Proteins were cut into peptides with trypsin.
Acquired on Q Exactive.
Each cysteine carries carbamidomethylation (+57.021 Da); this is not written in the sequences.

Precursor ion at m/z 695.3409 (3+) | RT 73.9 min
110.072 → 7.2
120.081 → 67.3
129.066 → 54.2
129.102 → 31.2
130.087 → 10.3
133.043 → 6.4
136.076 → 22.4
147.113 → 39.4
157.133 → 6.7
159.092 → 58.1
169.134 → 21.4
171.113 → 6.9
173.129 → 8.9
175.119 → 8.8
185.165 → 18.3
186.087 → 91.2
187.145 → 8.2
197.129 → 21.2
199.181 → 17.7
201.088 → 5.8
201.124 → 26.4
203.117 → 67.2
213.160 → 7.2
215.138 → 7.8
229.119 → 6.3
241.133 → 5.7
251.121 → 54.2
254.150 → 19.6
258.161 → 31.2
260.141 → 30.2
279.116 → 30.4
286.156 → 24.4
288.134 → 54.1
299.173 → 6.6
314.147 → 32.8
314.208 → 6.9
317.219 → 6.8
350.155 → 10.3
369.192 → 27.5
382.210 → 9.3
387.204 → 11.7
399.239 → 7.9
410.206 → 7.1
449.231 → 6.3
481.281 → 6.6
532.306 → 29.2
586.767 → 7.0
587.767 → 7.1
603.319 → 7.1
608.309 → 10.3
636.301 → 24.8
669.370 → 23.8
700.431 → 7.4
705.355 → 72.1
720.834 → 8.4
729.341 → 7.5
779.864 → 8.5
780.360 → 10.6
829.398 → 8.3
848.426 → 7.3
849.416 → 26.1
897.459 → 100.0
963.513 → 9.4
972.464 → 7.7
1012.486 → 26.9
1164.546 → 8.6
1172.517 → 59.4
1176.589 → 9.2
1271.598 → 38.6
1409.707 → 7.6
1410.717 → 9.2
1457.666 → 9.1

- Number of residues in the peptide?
  Its length is 19 residues.

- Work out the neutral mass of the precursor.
  Neutral mass: 2083.001 Da; formula: (m/z − 1.00728) × 3.

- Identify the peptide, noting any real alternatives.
  * GAGQIVTWVCDPMHGNTIK 99%

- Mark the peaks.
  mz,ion
147.113,y1
532.306,y5
669.370,y6
897.459,y8
449.231,y8^2
1012.486,y9
1172.517,y10
586.767,y10^2
1271.598,y11
636.301,y11^2
1457.666,y12
729.341,y12^2
779.864,y13^2
829.398,y14^2
129.066,b2
186.087,b3
314.147,b4
129.102,y1-18
130.087,y1-17
720.834,y12-17^2
410.206,b5-17
173.129,internal VT-28
185.165,internal IV-28
187.145,internal TI-28
197.129,internal TI-18
201.124,internal VT
213.160,internal IV
215.138,internal TI
258.161,internal WV-28
260.141,internal TW-28
286.156,internal WV
288.134,internal TW
299.173,internal GQI
314.208,internal IVT
369.192,internal VTW-18
387.204,internal VTW
110.072,imm. H
133.043,imm. C(cam)
159.092,imm. W
780.360,y13^2+i